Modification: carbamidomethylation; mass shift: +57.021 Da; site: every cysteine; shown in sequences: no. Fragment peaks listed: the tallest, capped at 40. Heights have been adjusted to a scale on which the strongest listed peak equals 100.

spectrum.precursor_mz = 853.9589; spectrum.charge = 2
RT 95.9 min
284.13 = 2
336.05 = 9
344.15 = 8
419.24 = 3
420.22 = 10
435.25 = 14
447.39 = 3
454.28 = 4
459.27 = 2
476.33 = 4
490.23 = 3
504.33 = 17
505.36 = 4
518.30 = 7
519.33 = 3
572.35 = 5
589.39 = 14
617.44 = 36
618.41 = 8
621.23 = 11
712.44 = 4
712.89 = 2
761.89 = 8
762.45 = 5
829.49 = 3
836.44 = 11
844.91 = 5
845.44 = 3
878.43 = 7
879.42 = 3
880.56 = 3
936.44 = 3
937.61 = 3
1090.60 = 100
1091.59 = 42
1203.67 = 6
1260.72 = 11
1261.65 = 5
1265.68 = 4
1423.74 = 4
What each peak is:
y8: 880.56
y10 +PL: 1090.60
y11 +I: 1203.67
y12 +G: 1260.72
y13 +Y: 1423.74
y13 2+: 712.44
y14 2+ +V: 761.89
b3 +IAV: 284.13
b4 +Y: 447.39
b5 +G: 504.33
b6 +I: 617.44
a4: 419.24
a5: 476.33
a6: 589.39
p-H2O 2+: 844.91
b5 isotope: 505.36
b6 isotope: 618.41
y10 isotope: 1091.59
y12 isotope: 1261.65
Candidate: IAVYGIPLDSVTTETK [90%]
Modified residues: none
Share of listed intensity explained: 70%
Cleavages seen: 6 of 15
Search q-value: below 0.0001
Protein match: CCT-theta (AB1Y20_011007, A0AB34IKJ1)
Measured neutral mass: 1705.903 Da
Order taken from the database: I1-A2, P7-L8, D9-K16

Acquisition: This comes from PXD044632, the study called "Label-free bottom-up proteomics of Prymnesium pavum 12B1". The sample was prepared from Prymnesium parvum. Digestion was done with trypsin. MS instrument: Orbitrap Fusion | fragmentation: CID. Fragments were measured at unit resolution, so match them within 0.5 m/z.